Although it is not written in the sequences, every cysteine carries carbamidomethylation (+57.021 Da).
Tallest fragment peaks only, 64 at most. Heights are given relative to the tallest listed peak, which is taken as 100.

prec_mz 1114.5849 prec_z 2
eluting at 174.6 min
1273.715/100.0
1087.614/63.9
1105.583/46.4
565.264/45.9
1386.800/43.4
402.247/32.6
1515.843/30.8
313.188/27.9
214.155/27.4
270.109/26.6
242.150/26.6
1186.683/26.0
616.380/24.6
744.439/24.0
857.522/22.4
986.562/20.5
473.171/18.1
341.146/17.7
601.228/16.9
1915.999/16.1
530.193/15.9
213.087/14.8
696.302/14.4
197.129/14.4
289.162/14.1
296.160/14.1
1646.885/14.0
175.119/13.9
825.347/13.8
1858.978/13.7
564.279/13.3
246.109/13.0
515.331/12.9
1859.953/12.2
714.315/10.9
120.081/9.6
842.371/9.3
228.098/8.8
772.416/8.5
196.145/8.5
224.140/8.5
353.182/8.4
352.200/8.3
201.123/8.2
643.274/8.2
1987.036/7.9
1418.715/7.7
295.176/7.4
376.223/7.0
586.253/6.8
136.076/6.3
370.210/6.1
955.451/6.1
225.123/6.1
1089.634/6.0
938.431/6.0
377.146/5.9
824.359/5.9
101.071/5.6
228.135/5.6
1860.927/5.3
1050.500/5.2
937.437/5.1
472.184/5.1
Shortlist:
  QLAGPDMEISVTELQTILNR: near certain
Modifications: none
Explained intensity: 83%
Observed mass: 2227.155 Da
Order not fixed by the main ion series: Q1-L2, P5-D6
Matched peaks:
1273.715/100.0 "y11"
1087.614/63.9 "y9"
1105.583/46.4 "prec-H2O++"
565.264/45.9 "b6-NH3"
1386.800/43.4 "y12"
402.247/32.6 "y3"
1515.843/30.8 "y13"
313.188/27.9 "b3"
214.155/27.4 "a2"
270.109/26.6 "internal GPD"
242.150/26.6 "b2"
1186.683/26.0 "y10"
616.380/24.6 "y5"
744.439/24.0 "y6"
857.522/22.4 "y7"
986.562/20.5 "y8"
473.171/18.1 "internal PDME"
341.146/17.7 "internal AGPD"
601.228/16.9 "none"
1915.999/16.1 "y17"
530.193/15.9 "none"
213.087/14.8 "internal PD"
696.302/14.4 "b7-NH3"
197.129/14.4 "none"
289.162/14.1 "y2"
296.160/14.1 "b3-NH3"
1646.885/14.0 "y14"
175.119/13.9 "y1"
825.347/13.8 "b8-NH3"
1858.978/13.7 "y16"
564.279/13.3 "b6-H2O"
246.109/13.0 "none"
515.331/12.9 "y4"
1859.953/12.2 "none"
714.315/10.9 "none"
120.081/9.6 "none"
842.371/9.3 "b8"
228.098/8.8 "none"
772.416/8.5 "none"
196.145/8.5 "none"
224.140/8.5 "b2-H2O"
353.182/8.4 "b4-NH3"
352.200/8.3 "b4-H2O"
201.123/8.2 "internal IS"
643.274/8.2 "none"
1987.036/7.9 "y18"
1418.715/7.7 "none"
295.176/7.4 "b3-H2O"
376.223/7.0 "none"
586.253/6.8 "internal PDMEI"
136.076/6.3 "none"
370.210/6.1 "b4"
955.451/6.1 "b9"
225.123/6.1 "b2-NH3"
1089.634/6.0 "none"
938.431/6.0 "b9-NH3"
377.146/5.9 "none"
824.359/5.9 "b8-H2O"
101.071/5.6 "a1"
228.135/5.6 "internal LN"
1860.927/5.3 "none"
1050.500/5.2 "none"
937.437/5.1 "none"
472.184/5.1 "none"

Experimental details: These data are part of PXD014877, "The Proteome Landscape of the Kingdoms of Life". Sample conditions: organism: Gallus gallus; fraction: high-pH fraction 7. Digested with trypsin. Instrument used: Q Exactive. Fragmentation used: HCD.